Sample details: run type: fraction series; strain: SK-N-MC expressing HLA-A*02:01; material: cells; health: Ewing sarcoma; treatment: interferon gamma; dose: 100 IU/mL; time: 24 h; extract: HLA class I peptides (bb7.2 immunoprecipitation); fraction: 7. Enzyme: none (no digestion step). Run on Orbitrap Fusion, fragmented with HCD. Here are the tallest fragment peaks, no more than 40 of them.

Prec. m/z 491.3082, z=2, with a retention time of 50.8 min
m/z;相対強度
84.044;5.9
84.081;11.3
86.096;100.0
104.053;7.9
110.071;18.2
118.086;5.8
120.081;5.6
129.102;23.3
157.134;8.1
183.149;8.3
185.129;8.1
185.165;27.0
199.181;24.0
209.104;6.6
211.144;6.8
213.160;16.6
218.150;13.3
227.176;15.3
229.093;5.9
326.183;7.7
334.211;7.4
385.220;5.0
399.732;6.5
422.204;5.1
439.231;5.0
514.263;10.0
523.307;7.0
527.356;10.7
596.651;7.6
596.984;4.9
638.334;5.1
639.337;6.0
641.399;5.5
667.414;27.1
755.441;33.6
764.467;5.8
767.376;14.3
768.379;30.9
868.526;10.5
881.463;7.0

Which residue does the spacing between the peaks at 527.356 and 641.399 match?
It works out to 114.043, which fits asparagine (N) (residue mass 114.043).

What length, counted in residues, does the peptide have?
Peptide length = 9 residues.

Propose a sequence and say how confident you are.
  ILNNPIVKA (99%)

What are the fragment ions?
218.150 y2, 527.356 y5, 641.399 y6, 755.441 y7, 868.526 y8, 227.176 b2, 764.467 b7, 199.181 a2, 183.149 int. PI-CO, 185.165 int. IV-CO, 211.144 int. PI, 213.160 int. IV, 229.093 int. NN, 439.231 int. LNNP, 84.081 Imm-K-NH3, 86.096 Imm-L/I

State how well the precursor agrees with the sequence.
The deviation from the calculated m/z of 491.3082 is 0.0 ppm.